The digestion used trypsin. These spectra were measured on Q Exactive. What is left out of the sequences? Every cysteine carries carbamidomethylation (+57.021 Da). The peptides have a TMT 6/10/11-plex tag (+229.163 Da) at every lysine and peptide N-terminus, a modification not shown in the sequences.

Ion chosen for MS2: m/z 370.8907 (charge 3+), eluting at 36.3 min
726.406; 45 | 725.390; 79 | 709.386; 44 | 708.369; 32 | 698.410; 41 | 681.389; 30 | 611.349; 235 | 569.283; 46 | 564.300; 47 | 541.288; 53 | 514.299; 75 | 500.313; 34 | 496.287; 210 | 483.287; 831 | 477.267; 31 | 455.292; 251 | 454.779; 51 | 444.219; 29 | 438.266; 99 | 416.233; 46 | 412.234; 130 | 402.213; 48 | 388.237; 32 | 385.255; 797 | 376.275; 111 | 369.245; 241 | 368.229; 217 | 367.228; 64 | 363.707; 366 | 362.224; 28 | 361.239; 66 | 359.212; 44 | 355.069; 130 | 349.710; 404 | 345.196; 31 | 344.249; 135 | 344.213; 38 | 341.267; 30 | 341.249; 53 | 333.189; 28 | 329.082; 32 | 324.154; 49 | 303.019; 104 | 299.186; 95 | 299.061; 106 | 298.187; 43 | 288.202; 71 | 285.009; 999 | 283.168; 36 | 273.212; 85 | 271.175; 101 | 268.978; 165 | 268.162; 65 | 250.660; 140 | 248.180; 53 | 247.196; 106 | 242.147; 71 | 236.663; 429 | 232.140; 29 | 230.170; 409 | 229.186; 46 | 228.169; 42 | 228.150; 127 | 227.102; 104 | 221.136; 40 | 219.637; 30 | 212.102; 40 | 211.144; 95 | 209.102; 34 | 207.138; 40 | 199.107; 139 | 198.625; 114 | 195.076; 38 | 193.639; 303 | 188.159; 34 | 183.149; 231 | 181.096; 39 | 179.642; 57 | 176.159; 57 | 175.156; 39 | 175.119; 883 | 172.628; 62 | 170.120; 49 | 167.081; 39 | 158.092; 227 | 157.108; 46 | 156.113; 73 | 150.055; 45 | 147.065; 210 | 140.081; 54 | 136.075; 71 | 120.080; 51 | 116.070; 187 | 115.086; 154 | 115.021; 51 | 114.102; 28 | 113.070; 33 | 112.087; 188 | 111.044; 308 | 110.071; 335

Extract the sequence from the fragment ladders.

Precursor m/z = 370.8907, charge = 3+, neutral mass = 1109.650 Da.

y series from the C-terminal end, starting value H2O + H+ (19.018):
y1 175.119: +156.101 = R
y2 288.202: +113.083 = L/I
y3 385.255: +97.053 = P
y4 514.299: +129.044 = E
y5 611.349: +97.050 = P
y6 725.390: +114.041 = N
The last y ion falls 385.27 short of MH+, which corresponds to R with the terminal +229.16

b ladder from the N-terminus, baseline proton = 1.007:
b2 500.313: +499.306 = possibly N + R, after taking off the terminal +229.16 (order not shown)
b4 726.406: +226.093 = possibly E + P (order not shown)
Last b ion to MH+ minus water: 366.24 = a stretch of undetermined residues

Record: peptide RNPEPLR, matched; mass 1109.651 Da, calculated. The ladders do not distinguish L from I.

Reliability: high
Peak labels: immonium R-NH3 112.087; y1-H2O 157.108; y1-NH3 158.092; y1 175.119; b1 2+ 193.639; whole tag 230.170; b2-NH3 2+ 242.147; b2 2+ 250.660; y2-NH3 271.175; y2 288.202; b3 2+ 299.186; internal-PEP 324.154; b4 2+ 363.707; y3-NH3 368.229; y3 385.255; b5 2+ 412.234; b2-NH3 483.287; y4-H2O 496.287; b2 500.313; y4 514.299; y5 611.349; a4 698.410; y6-NH3 708.369; b4-NH3 709.386; y6 725.390; b4 726.406